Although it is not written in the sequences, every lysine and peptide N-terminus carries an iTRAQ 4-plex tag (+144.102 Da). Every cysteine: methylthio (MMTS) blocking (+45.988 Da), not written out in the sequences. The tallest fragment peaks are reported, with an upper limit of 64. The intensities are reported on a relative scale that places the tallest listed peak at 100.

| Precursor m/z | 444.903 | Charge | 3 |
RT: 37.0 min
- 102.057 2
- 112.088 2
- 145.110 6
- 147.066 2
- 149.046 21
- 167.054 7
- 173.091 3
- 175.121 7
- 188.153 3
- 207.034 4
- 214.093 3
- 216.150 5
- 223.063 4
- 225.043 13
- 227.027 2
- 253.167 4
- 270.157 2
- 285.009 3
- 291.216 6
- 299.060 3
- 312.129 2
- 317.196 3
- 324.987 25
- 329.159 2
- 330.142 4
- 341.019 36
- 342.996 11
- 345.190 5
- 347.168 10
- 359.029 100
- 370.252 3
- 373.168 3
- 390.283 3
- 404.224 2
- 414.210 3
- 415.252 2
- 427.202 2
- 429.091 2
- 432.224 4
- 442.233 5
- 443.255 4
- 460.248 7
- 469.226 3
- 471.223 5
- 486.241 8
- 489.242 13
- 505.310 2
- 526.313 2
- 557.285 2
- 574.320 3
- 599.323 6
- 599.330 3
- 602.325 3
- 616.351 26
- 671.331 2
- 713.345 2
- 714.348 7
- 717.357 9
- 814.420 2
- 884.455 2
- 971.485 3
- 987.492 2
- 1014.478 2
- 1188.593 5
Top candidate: AESGIDLRGDR
Confidence: 99%
Elemental formula: C51[13C]3H93N18[15N]O20
Monoisotopic mass: 1331.6915 Da
From protein: Chaperone protein DnaK (dnaK, B5ENA3)
Position in protein: 246-256
Protein's organism: Acidithiobacillus ferrooxidans
Marked peaks:
* 102.057 = imm(E)
* 112.088 = imm(R-NH3)
* 145.110 = intact tag
* 175.121 = y(1)
* 188.153 = a(1)
* 216.150 = b(1)
* 317.196 = a(2)
* 329.159 = y(3)-H2O
* 330.142 = y(3)-NH3
* 345.190 = b(2)
* 347.168 = y(3)
* 404.224 = a(3)
* 414.210 = b(3)-H2O
* 432.224 = b(3)
* 442.233 = y(8)-H2O^2
* 471.223 = b(4)-H2O
* 486.241 = y(4)-NH3
* 489.242 = b(4)
* 599.323 = y(5)-NH3
* 602.325 = b(5)
* 616.351 = y(5)
* 714.348 = y(6)-NH3
* 717.357 = b(6)
* 884.455 = y(8)-NH3
* 971.485 = y(9)-NH3

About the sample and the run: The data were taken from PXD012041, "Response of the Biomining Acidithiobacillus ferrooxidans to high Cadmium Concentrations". Material from Acidithiobacillus ferrooxidans ATCC 53993 was analysed. Cells washed, sonicated; proteins precipitated, reduced (TCEP), alkylated (MMTS), trypsin-digested, iTRAQ 4-plex labelled (114 control, 115 adapted 100 mM CdSO4, 116 75 mM CdSO4 shock), pooled; nanoLC C18 250 min gradient, TripleTOF 5600 IDA. Experimental condition: strain: ATCC 53993; material: cells; itraq mix: control (114), adapted to 100 mM CdSO4 (115), 60 min shock in 75 mM CdSO4 (116). Peptides were produced with trypsin as the protease. Acquired on TripleTOF 5600.